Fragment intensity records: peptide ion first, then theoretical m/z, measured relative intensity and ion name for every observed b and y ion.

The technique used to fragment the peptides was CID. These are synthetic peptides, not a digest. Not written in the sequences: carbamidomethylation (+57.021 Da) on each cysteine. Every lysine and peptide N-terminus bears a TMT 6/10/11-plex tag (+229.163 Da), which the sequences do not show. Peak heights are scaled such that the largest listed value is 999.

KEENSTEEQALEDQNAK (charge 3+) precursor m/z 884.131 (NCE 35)
(802.912, 999) (b10++)
(767.393, 589) (b9++)
(859.454, 559) (b11++)
(804.441, 549) (y5)
(923.975, 490) (b12++)
(981.489, 490) (b13++)
(933.484, 290) (y6)
(703.364, 270) (b8++)
(1046.568, 270) (y7)
(689.414, 260) (y4)
(638.843, 210) (b7++)
(1045.518, 180) (b14++)
(1102.540, 170) (b15++)
(561.356, 160) (y3)
(1138.058, 160) (b16++)
(376.276, 150) (y1)
(447.313, 120) (y2)
(1117.605, 110) (y8)
(845.513, 60) (b3)
(523.788, 40) (y7++)
(574.322, 40) (b6++)
(358.739, 30) (b2++)
(423.260, 30) (b3++)
(846.418, 30) (y13++)
(1147.636, 30) (b6)
(1276.678, 30) (b7)
(1405.721, 30) (b8)
(959.556, 20) (b4)
(1245.664, 20) (y9)
(1374.706, 20) (y10)
(1533.780, 20) (b9)
(480.282, 10) (b4++)
(559.306, 10) (y8++)
(587.428, 10) (b1)
(687.857, 10) (y10++)
(716.471, 10) (b2)
(752.378, 10) (y11++)
(1604.797, 10) (y12)

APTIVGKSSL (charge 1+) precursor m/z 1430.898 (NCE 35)
(1130.698, 999) (y9)
(1125.740, 450) (b7)
(1212.772, 240) (b8)
(1299.804, 200) (b9)
(711.460, 170) (b5)
(720.445, 150) (y5)
(612.392, 110) (b4)
(819.514, 110) (y6)
(663.424, 50) (y4)
(768.482, 50) (b6)
(932.598, 40) (y7)
(499.308, 30) (b3)

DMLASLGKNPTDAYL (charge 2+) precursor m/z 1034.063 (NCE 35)
(851.466, 999) (b12++)
(968.516, 500) (b14++)
(694.902, 120) (b9++)
(861.969, 120) (y14++)
(886.984, 100) (b13++)
(860.475, 90) (b6)
(1207.652, 90) (y9)
(345.197, 70) (b1)
(589.322, 70) (b3)
(747.391, 70) (b5)
(1388.797, 70) (b9)
(1274.754, 60) (b8)
(660.359, 50) (b4)
(476.238, 40) (b2)
(637.881, 40) (b8++)
(679.330, 40) (y6)
(917.496, 40) (b7)
(660.872, 30) (y10++)
(1150.631, 30) (y8)
(1320.736, 30) (y10)
(1407.768, 30) (y11)
(739.906, 20) (y12++)
(793.952, 20) (b11++)
(1722.930, 20) (y14)
(582.277, 10) (y5)
(704.388, 10) (y11++)
(743.429, 10) (b10++)
(796.448, 10) (y13++)
(1485.850, 10) (b10)

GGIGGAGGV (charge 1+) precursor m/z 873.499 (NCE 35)
(642.377, 999) (b6)
(756.420, 689) (b8)
(457.297, 679) (b3)
(571.340, 619) (b5)
(699.399, 539) (b7)
(514.319, 410) (b4)
(344.213, 310) (b2)
(587.315, 160) (y8)
(287.192, 140) (b1)
(360.188, 30) (y5)
(530.293, 10) (y7)

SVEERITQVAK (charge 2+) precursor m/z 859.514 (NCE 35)
(587.361, 999) (y8++)
(522.798, 450) (b7++)
(447.313, 420) (y2)
(674.356, 390) (b4)
(376.276, 370) (y1)
(1044.589, 350) (b7)
(545.313, 340) (b3)
(1342.753, 340) (b10)
(1173.715, 330) (y8)
(775.488, 310) (y5)
(888.572, 290) (y6)
(546.381, 280) (y3)
(830.457, 230) (b5)
(1271.716, 230) (b9)
(671.880, 190) (b10++)
(1172.647, 150) (b8)
(636.361, 110) (b9++)
(317.202, 100) (b1)
(416.271, 100) (b2)
(701.417, 90) (y10++)
(586.827, 80) (b8++)
(943.541, 70) (b6)
(1302.758, 70) (y9)
(1401.826, 60) (y10)
(388.247, 50) (y5++)
(651.883, 50) (y9++)
(415.732, 20) (b5++)

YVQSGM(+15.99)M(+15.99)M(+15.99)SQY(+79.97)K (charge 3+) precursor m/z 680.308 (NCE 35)
(619.305, 999) (y2)
(620.361, 829) (b3)
(376.276, 819) (y1)
(417.702, 569) (y4++)
(911.449, 549) (b6)
(638.255, 529) (y7++)
(834.396, 519) (y4)
(710.281, 490) (y9++)
(564.737, 440) (y6++)
(1058.485, 380) (b7)
(492.302, 370) (b2)
(823.845, 330) (y11++)
(491.219, 280) (y5++)
(1205.520, 270) (b8)
(374.186, 240) (y3++)
(666.765, 200) (y8++)
(764.414, 200) (b5)
(707.393, 190) (b4)
(774.311, 110) (y10++)
(393.234, 90) (b1)
(1292.552, 80) (b9)
(747.364, 70) (y3)
(981.431, 70) (y5)
(1128.467, 60) (y6)
(310.156, 10) (y2++)

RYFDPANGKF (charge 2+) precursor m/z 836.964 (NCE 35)
(811.430, 999) (b4)
(862.498, 909) (y6)
(754.425, 60) (b9++)
(580.366, 50) (y3)
(386.271, 20) (b1)
(694.409, 20) (y4)
(1287.657, 20) (y9)
(696.403, 10) (b3)

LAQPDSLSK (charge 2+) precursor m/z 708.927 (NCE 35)
(875.504, 999) (y6)
(663.424, 799) (y4)
(542.350, 709) (b3)
(754.430, 579) (b5)
(1074.599, 360) (y8)
(414.291, 310) (b2)
(343.254, 220) (b1)
(376.276, 180) (y1)
(463.308, 140) (y2)
(1003.562, 100) (y7)
(576.392, 80) (y3)
(954.546, 80) (b7)
(1041.578, 80) (b8)
(841.462, 70) (b6)
(778.451, 60) (y5)
(639.403, 50) (b4)
(438.255, 10) (y6++)
(537.803, 10) (y8++)

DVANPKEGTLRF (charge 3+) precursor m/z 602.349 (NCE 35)
(730.925, 999) (y11++)
(542.332, 500) (b6++)
(588.851, 487) (y8++)
(685.888, 487) (b9++)
(742.430, 434) (b10++)
(629.346, 408) (b4)
(345.197, 368) (b1)
(515.303, 289) (b3)
(681.391, 289) (y10++)
(606.853, 250) (b7++)
(635.364, 224) (b8++)
(444.266, 197) (b2)
(645.872, 145) (y9++)
(722.383, 145) (y6)
(536.319, 66) (y4)
(540.324, 53) (y7++)
(322.187, 39) (y2)
(820.480, 39) (b11++)
(1176.694, 39) (y8)
(361.695, 26) (y6++)
(435.271, 26) (y3)

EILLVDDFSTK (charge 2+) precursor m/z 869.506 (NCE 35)
(711.424, 999) (y4)
(826.451, 879) (y5)
(698.465, 869) (b4)
(585.381, 839) (b3)
(941.478, 799) (y6)
(912.560, 769) (b6)
(1040.546, 769) (y7)
(1027.587, 739) (b7)
(797.533, 619) (b5)
(1153.630, 619) (y8)
(472.297, 500) (b2)
(1266.714, 460) (y9)
(359.213, 420) (b1)
(1379.798, 270) (y10)
(564.355, 230) (y3)
(376.276, 190) (y1)
(1174.656, 150) (b8)
(477.323, 120) (y2)
(1261.688, 80) (b9)
(1362.735, 60) (b10)
(471.243, 50) (y6++)

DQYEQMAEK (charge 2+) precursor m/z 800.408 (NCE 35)
(1224.540, 999) (b8)
(765.362, 949) (b4)
(893.420, 809) (b5)
(376.276, 749) (y1)
(576.355, 699) (y3)
(345.197, 659) (b1)
(835.455, 649) (y5)
(1024.461, 649) (b6)
(707.396, 599) (y4)
(964.497, 599) (y6)
(1095.498, 579) (b7)
(1127.560, 579) (y7)
(1255.619, 519) (y8)
(473.256, 460) (b2)
(636.319, 460) (b3)
(505.318, 430) (y2)

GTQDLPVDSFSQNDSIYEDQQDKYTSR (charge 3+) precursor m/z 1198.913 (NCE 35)
(1270.591, 999) (y19++)
(1482.707, 889) (y23++)
(931.460, 839) (y13++)
(631.325, 659) (b4)
(1055.557, 549) (b8)
(627.836, 440) (y8++)
(1733.818, 340) (b14)
(442.264, 330) (y5++)
(1426.165, 330) (y22++)
(744.409, 260) (b5)
(1369.691, 220) (y9)
(883.520, 200) (y5)
(1710.810, 190) (b26++)
(685.349, 140) (y9++)
(940.530, 140) (b7)
(1153.540, 130) (y17++)
(1328.104, 120) (y20++)
(1661.797, 120) (y11)
(998.547, 110) (y6)
(516.298, 100) (b3)
(1254.664, 100) (y8)
(1126.605, 70) (y7)
(1142.589, 70) (b9)
(1289.657, 70) (b10)
(1504.748, 70) (b12)
(1535.238, 70) (b23++)
(831.402, 60) (y11++)
(988.974, 60) (y14++)
(1498.734, 60) (y10)
(1377.638, 50) (y21++)
(1667.294, 50) (b25++)
(1110.024, 40) (y16++)
(1540.220, 40) (y24++)
(1820.850, 40) (b15)
(499.777, 30) (y6++)
(526.262, 30) (y4)
(841.462, 30) (b6)
(1616.770, 30) (b24++)
(1861.913, 30) (y13)
(388.239, 20) (b2)
(563.806, 20) (y7++)
(749.870, 20) (y10++)
(887.944, 20) (y12++)
(1045.995, 20) (y15++)
(1227.075, 20) (y18++)
(1618.791, 20) (b13)
(1933.934, 20) (b16)
(1976.940, 20) (y14)
(1376.690, 10) (b11)

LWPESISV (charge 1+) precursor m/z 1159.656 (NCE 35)
(955.545, 999) (b6)
(529.334, 819) (b2)
(1042.577, 719) (b7)
(842.461, 549) (b5)
(817.409, 350) (y7)
(755.429, 290) (b4)
(631.330, 130) (y6)
(343.254, 120) (b1)
(626.386, 20) (b3)